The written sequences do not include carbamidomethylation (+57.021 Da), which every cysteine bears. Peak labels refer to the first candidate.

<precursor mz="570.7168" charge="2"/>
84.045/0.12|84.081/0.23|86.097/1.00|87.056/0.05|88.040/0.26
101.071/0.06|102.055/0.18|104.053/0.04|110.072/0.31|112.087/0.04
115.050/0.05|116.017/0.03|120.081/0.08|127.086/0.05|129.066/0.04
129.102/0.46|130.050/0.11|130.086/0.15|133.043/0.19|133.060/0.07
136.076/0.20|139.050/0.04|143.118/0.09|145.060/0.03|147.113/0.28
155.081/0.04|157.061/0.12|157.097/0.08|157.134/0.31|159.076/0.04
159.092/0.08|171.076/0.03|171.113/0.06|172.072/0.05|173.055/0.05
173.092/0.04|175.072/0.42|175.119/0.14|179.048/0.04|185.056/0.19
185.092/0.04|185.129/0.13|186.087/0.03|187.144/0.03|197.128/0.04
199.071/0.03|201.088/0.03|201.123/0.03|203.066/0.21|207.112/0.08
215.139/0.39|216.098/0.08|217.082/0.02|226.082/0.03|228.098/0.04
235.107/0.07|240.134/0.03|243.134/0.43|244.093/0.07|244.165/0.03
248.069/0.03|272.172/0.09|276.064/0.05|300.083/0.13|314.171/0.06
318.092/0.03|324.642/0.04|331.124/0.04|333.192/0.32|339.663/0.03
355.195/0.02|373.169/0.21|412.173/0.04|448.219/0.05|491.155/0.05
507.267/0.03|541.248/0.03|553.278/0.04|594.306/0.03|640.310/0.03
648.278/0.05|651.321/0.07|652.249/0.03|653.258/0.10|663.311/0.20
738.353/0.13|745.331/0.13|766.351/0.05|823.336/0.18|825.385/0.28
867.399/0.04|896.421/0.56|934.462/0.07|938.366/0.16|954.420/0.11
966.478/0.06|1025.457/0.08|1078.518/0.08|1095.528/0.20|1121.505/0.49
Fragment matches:
147.113: y1 +K
333.192: y2 +W
448.219: y3 +D
663.311: y5 +TN
823.336: y6 +C
412.173: y6++
938.366: y7 +D
203.066: b2 +DS
318.092: b3 +D
129.102: y1-H2O
130.086: y1-NH3
185.056: b2-H2O
300.083: b3-H2O
88.040: a1
175.072: a2
331.124: internal TND
491.155: internal DCTN
84.081: imm K-NH3
87.056: imm N
133.043: imm C(cam)
159.092: imm W
Interpretation: DSDCTNDWK - very high, 99%
Modified residues: only the fixed ones
Precursor mass error: +0.1 ppm
Share of listed intensity explained: 31%
Cleavages seen: 6 of 8
Species: Nematostella vectensis
Neutral mass: 1139.419 Da
Order not fixed by the main ion series: D1-S2, T5-N6

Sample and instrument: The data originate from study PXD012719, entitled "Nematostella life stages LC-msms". The sample material stems from Nematostella vectensis. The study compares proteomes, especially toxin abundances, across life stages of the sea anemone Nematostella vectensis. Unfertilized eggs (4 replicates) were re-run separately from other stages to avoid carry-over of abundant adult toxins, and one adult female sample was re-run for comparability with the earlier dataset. The peptides result from digestion with trypsin. The mass spectrometer used for acquisition was Q Exactive. Charge deconvolution was applied to those fragments whose charge was readable.